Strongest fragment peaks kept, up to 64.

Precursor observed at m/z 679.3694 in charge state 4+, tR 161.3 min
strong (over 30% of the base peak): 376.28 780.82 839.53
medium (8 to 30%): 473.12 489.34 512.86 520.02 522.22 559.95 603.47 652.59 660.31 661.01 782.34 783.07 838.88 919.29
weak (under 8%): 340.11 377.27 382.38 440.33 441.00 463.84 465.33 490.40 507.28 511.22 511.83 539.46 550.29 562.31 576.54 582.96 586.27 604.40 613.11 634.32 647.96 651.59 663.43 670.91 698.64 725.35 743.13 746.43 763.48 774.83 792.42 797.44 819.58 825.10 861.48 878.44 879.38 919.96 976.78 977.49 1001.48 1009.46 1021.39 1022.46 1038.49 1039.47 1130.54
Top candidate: (tmt)-AIQTLHLAQNPFIC(cam)DC(cam)NLK(tmt), 99%
Bonds covered: 8 of 18 | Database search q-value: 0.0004 | Organism: Homo sapiens | Neutral mass: 2713.448 Da | Residues whose order the peaks leave open: A1-A8, Q9-N10, P11-F12, C16-N17
Peak assignments: y1 (376.28), b10^2 (660.31), b13^2 (838.88), y3 or b9^2 (603.47), y6^2 (520.02), b12^2 (782.34), y2 (489.34), b14^2 (919.29), y6 (1038.49), y1 13C (377.27), y5 (878.44), y6 13C (1039.47), y4 (763.48), y5 13C (879.38), y2 13C (490.40), y5-NH3 (861.48), y11^2 (819.58)

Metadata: Sampled organism(s): Homo sapiens. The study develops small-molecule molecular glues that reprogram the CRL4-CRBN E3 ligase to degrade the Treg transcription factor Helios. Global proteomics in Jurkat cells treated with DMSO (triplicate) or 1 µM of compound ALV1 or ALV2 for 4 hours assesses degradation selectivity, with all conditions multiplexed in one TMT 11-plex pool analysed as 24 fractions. Sample details: run type: fraction series; strain: Jurkat; material: cells; health: T-cell acute lymphoblastic leukemia cell line; time: 4 hours; tmt channels: vehicle (DMSO) x3, ALV1 1 µM, ALV2 1 µM; fraction: 1. Digestion: trypsin. The measurements used Orbitrap Fusion Lumos as the mass spectrometer and CID for fragmentation. Fragment masses are of low resolution, good to about 0.5 m/z.